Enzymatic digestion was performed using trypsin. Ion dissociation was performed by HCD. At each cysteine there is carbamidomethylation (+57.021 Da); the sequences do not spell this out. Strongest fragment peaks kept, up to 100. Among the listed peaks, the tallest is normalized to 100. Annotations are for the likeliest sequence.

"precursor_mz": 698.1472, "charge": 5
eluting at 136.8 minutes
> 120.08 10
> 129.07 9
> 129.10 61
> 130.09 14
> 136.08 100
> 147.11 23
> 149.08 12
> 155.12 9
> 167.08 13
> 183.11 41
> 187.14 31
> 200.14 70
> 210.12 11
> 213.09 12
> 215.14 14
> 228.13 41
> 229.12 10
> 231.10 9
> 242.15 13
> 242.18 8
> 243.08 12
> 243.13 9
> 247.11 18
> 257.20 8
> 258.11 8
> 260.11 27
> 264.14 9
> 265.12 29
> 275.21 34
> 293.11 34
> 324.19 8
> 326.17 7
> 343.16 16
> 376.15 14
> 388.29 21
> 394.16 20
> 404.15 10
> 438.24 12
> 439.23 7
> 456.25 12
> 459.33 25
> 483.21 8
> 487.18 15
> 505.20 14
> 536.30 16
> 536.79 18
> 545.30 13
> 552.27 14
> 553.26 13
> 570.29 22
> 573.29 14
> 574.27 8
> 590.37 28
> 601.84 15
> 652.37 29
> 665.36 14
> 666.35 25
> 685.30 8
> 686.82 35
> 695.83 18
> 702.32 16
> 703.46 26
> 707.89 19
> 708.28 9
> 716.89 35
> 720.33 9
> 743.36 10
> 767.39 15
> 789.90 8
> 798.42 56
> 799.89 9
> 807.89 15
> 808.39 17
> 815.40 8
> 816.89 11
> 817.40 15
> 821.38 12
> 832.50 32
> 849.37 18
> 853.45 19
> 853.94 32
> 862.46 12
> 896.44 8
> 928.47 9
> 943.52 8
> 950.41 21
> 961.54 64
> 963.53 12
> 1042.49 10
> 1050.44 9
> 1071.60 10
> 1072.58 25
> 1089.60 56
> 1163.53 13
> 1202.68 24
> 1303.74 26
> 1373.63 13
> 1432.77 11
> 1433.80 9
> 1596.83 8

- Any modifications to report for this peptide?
  The answer is yes: oxidation on M8.

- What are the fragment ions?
  * 136.08 = immonium Y
* 200.14 = a2+
* 961.54 = y8+
* 129.10 = y1-H2O+
* 1089.60 = y9+
* 798.42 = y13++
* 228.13 = b2+
* 716.89 = y12++
* 686.82 = b12-H2O++
* 293.11 = int(YE)
* 275.21 = y2+
* 832.50 = y7+
* 853.94 = y14-NH3++
* 187.14 = int(LT-CO)
* 652.37 = y11++
* 265.12 = int(YE-CO)
* 590.37 = y5+
* 260.11 = int(MQ)
* 1303.74 = y11+
* 703.46 = y6+
* 666.35 = b6-NH3+
* 459.33 = y4+
* 1072.58 = y9-NH3+
* 1202.68 = y10+
* 147.11 = y1+
* 570.29 = b5+
* 388.29 = y3+
* 394.16 = int(YET)
* 853.45 = y14-H2O++
* 707.89 = y12-H2O++
* 536.79 = y9-NH3++
* 695.83 = b12++
* 808.39 = b14-NH3++
* 536.30 = y9-H2O++
* 343.16 = int(LDN)
* 601.84 = y10++
* 807.89 = b14-H2O++
* 767.39 = b7-NH3+
* 817.40 = b14++ iso1
* 376.15 = int(YET-H2O)
* 665.36 = b6-H2O+
* 215.14 = int(LT)
* 130.09 = y1-NH3+
* 552.27 = b5-H2O+
* 545.30 = y9++
* 1373.63 = b12-NH3+
* 553.26 = b5-NH3+
* 242.15 = int(LQ)
* 213.09 = int(ET-H2O)
* 862.46 = y14++
* 456.25 = b4+
* 438.24 = b4-H2O+
* 1432.77 = y12+
* 816.89 = b14++
* 210.12 = b2-H2O+
* 229.12 = int(LD)
* 1042.49 = b9-H2O+
* 1071.60 = y9-H2O+
* 743.36 = b13-H2O++
* 243.13 = int(LE)
* 231.10 = int(ET)
* 242.18 = int(LK)
* 789.90 = y13-NH3++
* 324.19 = b3-NH3+
* 257.20 = y2-H2O+
* 258.11 = int(QE)
* 943.52 = y8-H2O+
* 439.23 = b4-NH3+

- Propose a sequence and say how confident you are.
  QVLDNLTM(+15.99)EKSDLEMQYETLQEELMALKK 0.99

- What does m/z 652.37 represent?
  That's y11++ at m/z 652.37, in other words the last 11 residues (TLQEELMALKK), charge 2+.

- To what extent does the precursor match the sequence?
  By calculation the m/z is 698.1469, which means an error of +0.5 ppm.

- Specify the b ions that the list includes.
  b2, b4, b5, b12 and b14.